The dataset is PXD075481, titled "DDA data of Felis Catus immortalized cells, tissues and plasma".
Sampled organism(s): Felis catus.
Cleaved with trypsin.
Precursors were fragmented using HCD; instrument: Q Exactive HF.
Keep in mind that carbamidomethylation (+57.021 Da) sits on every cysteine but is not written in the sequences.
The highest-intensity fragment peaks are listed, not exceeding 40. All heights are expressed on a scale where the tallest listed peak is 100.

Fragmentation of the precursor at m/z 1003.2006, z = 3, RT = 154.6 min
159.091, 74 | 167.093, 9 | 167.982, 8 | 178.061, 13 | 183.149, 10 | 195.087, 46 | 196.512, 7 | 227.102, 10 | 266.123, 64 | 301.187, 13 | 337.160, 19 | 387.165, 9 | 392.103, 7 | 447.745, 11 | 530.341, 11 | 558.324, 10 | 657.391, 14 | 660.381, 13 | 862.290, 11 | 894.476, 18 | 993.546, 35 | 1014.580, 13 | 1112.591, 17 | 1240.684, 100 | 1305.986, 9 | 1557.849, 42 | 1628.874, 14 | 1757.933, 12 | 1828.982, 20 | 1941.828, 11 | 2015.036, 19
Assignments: 1240.684: y10, 159.091: imm(W), 266.123: b3, 195.087: b2, 1557.849: y13, 993.546: b10, 1828.982: y16, 337.160: b4, 2015.036: y17, 894.476: b9, 1628.874: y14, 657.391: PILYAV internal, 1014.580: y8, 660.381: b7, 1757.933: y15, 447.745: b9++, 530.341: y4, 227.102: PE internal, 558.324: PILYA internal, 167.093: a2, 387.165: WAE internal
Likeliest peptide: GHAAPILYAVWAEAGFLPEEELLNLRK
Conf.: 99%
Modifications: none | Formula: C141H215N35O38 | Monoisotopic mass: 3006.5967 Da | Mass error: -5.6 ppm | Matched intensity: 84% | Bond coverage: 13 of 26 | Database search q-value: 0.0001 | From protein: Transketolase (TKT, A0ABI7YVR3) | Species: Felis catus | Precursor neutral mass: 3006.580 Da | Residues the ladder does not order: G1-H2, P5-L7, Y8-A9, G15-L17, P18-E19, E20-L23, N24-K27